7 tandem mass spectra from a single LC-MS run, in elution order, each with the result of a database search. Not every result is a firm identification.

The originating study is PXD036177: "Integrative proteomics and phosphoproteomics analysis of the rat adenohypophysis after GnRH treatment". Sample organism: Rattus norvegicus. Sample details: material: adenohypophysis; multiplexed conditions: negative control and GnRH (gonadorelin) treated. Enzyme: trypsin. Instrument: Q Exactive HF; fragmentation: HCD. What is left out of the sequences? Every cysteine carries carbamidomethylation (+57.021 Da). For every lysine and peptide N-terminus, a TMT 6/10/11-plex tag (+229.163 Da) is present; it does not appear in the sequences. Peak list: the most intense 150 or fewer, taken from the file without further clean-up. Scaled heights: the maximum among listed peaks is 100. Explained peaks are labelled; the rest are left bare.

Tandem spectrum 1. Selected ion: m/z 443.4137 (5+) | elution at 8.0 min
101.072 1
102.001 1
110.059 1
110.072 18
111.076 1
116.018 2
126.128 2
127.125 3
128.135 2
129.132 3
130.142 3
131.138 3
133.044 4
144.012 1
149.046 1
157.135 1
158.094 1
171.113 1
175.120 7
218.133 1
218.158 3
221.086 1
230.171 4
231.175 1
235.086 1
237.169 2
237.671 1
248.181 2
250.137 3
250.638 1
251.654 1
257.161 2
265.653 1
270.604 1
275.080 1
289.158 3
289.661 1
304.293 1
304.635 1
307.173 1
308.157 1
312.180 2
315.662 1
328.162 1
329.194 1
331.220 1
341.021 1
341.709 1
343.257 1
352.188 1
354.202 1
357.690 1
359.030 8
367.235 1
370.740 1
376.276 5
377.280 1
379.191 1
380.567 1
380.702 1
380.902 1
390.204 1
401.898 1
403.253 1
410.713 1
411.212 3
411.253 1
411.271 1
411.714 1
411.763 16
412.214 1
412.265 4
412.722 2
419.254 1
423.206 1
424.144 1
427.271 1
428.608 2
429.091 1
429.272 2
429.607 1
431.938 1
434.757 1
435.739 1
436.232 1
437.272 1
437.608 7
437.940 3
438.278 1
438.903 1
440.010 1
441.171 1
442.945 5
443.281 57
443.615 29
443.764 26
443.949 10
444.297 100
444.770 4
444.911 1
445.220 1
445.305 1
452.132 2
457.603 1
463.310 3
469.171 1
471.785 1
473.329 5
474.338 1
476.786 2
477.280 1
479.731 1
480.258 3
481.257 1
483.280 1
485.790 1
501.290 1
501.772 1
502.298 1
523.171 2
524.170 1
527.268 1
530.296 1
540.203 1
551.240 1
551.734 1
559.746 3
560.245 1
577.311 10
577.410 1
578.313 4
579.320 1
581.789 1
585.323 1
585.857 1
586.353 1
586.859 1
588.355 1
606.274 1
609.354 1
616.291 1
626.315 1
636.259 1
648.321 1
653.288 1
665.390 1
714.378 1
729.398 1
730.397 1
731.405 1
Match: unassigned

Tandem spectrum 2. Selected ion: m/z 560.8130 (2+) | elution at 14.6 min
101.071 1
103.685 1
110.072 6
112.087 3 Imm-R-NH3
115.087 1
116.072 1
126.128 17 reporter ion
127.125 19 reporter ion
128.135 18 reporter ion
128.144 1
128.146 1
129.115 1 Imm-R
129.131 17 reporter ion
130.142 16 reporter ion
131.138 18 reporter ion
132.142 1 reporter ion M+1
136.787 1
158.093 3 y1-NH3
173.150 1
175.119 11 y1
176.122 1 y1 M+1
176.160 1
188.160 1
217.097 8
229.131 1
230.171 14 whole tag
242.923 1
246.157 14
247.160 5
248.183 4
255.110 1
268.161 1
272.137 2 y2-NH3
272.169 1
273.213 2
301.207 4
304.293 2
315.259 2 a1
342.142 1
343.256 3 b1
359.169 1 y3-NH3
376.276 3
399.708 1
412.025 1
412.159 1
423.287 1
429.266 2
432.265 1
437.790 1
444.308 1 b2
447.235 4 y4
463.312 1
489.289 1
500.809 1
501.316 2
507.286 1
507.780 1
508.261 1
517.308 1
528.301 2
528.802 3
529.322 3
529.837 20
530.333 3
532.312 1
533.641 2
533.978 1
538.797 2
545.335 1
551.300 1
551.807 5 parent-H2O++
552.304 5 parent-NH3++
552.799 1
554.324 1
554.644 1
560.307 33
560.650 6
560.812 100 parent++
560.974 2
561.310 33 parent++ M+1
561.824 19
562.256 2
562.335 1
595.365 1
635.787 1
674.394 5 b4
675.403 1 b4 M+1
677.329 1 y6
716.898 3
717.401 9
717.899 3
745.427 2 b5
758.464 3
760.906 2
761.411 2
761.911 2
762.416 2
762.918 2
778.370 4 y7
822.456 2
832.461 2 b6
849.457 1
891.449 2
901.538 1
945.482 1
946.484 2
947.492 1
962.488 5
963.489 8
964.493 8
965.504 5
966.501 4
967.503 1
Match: LTTEASNR (0.80)

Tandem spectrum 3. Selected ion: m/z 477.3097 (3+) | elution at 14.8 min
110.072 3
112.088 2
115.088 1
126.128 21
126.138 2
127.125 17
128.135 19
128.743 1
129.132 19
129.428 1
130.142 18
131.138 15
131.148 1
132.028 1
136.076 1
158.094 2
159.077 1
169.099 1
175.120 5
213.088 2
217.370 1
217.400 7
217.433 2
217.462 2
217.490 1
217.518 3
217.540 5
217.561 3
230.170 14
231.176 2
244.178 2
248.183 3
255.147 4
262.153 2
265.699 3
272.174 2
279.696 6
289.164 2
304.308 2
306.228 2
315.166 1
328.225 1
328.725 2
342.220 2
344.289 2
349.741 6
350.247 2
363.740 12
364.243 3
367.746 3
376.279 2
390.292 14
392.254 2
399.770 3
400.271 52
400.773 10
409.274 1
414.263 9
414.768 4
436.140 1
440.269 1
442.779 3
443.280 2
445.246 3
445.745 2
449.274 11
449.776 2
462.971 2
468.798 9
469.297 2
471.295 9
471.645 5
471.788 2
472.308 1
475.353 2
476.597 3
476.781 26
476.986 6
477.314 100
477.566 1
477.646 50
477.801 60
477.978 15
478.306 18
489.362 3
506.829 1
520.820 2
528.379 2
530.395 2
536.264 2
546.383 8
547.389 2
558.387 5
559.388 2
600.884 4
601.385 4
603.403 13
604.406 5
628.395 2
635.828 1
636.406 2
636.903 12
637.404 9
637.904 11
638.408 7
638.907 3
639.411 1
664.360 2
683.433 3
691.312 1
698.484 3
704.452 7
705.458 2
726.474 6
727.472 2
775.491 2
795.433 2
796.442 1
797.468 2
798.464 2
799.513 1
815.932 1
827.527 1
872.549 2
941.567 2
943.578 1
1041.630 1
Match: unknown

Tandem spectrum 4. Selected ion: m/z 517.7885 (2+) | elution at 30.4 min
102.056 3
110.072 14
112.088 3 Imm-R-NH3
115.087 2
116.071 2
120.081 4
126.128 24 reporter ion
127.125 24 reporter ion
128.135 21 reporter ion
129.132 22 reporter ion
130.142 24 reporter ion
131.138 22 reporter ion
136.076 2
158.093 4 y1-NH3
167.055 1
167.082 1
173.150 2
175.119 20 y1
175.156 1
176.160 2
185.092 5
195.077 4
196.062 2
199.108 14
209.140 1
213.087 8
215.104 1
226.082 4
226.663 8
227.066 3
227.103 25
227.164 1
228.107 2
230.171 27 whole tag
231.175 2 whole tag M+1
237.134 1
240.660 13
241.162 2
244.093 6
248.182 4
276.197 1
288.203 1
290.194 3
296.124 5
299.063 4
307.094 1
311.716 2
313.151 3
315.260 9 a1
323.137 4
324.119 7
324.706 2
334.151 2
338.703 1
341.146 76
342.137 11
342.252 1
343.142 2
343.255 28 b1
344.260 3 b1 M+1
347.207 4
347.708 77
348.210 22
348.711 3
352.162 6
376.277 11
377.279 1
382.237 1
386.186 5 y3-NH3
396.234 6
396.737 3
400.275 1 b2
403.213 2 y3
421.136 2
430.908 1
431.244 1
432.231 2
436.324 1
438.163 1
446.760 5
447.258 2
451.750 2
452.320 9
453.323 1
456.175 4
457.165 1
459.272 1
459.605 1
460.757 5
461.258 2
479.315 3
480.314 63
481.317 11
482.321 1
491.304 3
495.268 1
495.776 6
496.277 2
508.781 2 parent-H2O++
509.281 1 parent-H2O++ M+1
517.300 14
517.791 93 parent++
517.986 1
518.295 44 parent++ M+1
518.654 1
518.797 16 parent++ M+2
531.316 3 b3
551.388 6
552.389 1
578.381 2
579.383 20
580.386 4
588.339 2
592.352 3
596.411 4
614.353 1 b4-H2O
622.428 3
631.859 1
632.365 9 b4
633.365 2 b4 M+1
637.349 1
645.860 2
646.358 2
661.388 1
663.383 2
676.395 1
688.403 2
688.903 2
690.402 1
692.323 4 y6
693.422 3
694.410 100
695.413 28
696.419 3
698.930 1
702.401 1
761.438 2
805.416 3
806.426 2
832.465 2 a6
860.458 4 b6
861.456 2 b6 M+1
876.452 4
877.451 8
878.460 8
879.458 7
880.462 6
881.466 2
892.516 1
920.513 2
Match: LGMTPMR (0.25)

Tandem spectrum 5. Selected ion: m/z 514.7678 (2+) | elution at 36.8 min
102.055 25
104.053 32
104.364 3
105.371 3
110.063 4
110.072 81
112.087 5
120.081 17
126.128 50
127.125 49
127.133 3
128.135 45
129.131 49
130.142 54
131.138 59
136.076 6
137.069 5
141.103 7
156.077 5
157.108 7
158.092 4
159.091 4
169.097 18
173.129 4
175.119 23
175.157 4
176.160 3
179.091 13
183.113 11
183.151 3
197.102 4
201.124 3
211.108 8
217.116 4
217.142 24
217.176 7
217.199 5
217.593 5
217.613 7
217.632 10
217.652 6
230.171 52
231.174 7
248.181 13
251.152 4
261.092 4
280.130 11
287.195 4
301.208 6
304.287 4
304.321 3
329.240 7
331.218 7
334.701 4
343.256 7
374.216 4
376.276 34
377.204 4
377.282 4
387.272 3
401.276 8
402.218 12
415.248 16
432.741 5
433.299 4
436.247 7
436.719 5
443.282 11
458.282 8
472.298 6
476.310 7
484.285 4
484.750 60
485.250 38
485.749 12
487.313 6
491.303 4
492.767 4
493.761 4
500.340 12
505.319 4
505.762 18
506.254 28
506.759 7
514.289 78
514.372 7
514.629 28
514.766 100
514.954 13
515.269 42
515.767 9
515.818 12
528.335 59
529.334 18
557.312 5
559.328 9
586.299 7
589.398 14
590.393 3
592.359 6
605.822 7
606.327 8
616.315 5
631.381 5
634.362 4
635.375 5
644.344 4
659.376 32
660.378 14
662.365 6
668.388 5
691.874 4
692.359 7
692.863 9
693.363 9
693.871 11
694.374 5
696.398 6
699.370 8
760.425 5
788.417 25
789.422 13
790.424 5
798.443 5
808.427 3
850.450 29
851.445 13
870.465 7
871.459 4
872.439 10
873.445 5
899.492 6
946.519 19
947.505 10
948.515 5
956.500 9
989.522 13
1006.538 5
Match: none found

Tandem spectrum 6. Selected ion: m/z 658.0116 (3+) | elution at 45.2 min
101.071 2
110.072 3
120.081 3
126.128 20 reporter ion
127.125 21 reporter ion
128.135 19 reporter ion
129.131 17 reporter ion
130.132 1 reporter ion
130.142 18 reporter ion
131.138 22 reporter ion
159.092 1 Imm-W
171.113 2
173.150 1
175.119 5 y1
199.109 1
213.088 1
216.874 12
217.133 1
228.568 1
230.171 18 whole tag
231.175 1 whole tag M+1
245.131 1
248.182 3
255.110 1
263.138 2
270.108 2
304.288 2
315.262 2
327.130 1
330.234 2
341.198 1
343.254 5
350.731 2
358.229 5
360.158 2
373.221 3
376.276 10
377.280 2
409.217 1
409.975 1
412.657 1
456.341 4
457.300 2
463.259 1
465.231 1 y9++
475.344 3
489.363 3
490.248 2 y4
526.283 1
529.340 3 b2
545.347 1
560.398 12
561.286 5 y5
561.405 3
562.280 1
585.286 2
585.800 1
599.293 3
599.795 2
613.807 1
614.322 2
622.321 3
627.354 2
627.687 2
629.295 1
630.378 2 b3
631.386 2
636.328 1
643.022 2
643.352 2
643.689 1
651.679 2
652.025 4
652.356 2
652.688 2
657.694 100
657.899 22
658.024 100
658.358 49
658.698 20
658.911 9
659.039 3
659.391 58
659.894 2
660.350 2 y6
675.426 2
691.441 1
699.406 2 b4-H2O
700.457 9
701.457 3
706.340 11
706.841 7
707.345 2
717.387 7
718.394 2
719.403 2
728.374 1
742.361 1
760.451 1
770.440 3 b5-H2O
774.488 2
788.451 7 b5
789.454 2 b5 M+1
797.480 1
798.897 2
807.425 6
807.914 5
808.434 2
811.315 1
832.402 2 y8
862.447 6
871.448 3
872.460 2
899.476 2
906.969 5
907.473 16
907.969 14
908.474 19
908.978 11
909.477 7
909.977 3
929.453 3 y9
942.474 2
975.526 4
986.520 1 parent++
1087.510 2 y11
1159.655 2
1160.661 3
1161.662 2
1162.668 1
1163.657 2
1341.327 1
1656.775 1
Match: WLTSAPTGPDGVASPMR (0.90)
Monoisotopic mass: 1971.0087 Da

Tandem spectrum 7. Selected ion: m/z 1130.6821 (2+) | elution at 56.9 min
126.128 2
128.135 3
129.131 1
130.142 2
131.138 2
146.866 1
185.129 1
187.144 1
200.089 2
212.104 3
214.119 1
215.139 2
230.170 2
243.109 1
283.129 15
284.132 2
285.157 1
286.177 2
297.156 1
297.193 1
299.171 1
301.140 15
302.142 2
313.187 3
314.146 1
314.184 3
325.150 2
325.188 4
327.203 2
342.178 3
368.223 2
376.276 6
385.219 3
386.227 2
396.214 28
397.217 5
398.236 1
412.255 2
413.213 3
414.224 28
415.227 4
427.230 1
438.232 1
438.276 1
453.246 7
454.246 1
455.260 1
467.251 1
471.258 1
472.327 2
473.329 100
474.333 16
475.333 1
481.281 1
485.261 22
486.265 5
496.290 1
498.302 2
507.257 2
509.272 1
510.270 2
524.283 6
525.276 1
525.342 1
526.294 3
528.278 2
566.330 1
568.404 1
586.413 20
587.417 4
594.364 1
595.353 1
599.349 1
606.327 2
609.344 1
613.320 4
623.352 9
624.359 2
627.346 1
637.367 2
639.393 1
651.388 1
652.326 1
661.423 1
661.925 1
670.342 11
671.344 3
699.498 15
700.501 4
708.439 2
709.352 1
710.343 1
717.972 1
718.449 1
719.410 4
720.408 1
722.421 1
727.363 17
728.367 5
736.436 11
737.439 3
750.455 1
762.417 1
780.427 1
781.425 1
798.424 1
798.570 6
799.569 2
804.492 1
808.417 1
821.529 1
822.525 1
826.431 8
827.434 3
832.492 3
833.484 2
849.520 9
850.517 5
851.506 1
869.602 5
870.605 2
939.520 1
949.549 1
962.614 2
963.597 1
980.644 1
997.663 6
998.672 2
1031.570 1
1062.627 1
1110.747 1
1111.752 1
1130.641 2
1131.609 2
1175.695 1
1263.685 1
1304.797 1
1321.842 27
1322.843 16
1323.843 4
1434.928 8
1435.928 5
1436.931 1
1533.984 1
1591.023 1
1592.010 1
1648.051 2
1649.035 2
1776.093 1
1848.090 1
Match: unidentified